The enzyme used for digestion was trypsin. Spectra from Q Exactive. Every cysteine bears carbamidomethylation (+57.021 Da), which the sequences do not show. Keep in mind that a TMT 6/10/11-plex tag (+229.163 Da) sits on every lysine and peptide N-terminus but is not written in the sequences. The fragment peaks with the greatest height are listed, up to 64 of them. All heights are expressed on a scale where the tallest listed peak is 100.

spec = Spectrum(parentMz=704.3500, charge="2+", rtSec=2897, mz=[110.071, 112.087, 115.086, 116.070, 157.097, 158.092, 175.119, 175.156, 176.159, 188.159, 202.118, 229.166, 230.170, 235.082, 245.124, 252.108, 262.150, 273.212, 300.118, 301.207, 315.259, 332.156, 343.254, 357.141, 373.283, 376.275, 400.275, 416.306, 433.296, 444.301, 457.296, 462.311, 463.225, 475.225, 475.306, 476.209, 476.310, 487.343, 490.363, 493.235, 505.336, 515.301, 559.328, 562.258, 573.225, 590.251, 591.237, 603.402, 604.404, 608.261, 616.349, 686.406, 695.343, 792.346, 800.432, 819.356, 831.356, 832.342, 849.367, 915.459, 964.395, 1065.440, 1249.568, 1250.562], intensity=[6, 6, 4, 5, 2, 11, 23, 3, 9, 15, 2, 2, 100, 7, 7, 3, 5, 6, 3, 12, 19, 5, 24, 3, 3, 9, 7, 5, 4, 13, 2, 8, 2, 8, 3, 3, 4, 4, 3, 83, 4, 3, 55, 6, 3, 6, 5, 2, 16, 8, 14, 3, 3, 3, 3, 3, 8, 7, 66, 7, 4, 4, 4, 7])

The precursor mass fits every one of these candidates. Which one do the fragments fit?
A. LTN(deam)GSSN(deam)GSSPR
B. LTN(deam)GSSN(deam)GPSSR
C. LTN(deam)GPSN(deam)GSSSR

Selected: C, LTN(deam)GPSN(deam)GSSSR. The matched b and y ions number 9 for A, 10 for B and 14 for C.

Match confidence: confident
Annotation: {"112.087": "immonium R-NH3", "158.092": "y1-NH3", "175.119": "y1", "230.170": "tag ion", "245.124": "y2-NH3", "262.150": "y2", "300.118": "int PSN(deam)", "315.259": "a1", "332.156": "y3-NH3", "343.254": "b1", "357.141": "int N(deam)GPS", "416.306": "a2", "444.301": "b2", "475.225": "y5-H2O", "476.209": "y5-NH3", "493.235": "y5", "559.328": "b3", "590.251": "y6-H2O", "591.237": "y6-NH3", "608.261": "y6", "616.349": "b4", "695.343": "precursor-H2O²⁺", "792.346": "y8", "800.432": "b6", "831.356": "y9-H2O", "832.342": "y9-NH3", "849.367": "y9", "915.459": "b7", "964.395": "y10", "1065.440": "y11"}